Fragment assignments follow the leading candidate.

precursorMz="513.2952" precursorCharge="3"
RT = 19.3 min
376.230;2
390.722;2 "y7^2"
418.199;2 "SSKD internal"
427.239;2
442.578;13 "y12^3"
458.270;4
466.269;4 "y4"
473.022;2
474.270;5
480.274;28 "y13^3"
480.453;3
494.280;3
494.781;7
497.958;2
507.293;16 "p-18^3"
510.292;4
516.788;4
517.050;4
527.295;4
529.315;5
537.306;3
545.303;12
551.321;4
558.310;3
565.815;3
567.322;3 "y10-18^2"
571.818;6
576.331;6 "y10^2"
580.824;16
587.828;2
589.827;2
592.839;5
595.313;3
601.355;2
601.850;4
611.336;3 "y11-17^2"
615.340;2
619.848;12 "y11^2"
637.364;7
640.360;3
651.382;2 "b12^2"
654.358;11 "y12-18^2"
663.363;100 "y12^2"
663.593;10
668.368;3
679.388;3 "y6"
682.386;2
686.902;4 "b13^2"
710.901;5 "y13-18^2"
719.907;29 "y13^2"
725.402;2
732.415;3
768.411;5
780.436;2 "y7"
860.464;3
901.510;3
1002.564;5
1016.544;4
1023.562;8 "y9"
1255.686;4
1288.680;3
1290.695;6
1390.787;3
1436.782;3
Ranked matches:
1. VLSSKDKTNVKTAF | 99%
Elemental formula: C68H116N18O22 | Calculated monoisotopic mass: 1536.8512 Da | Mass error: +8.2 ppm | Cleavages seen: 10 of 13 | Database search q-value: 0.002 | Residues the ladder does not order: D6-K7, N9-V10, K11-T12

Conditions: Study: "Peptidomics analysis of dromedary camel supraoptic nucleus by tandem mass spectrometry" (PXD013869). The sample derives from Camelus dromedarius. Recorded for this sample: run type: fraction series; material: supraoptic nucleus; setting: summer; extract: aqueous 2,5-dihydroxybenzoic acid extract, C18 HPLC fraction. No protease step here; the peptides were measured undigested. The instrument was impact HD.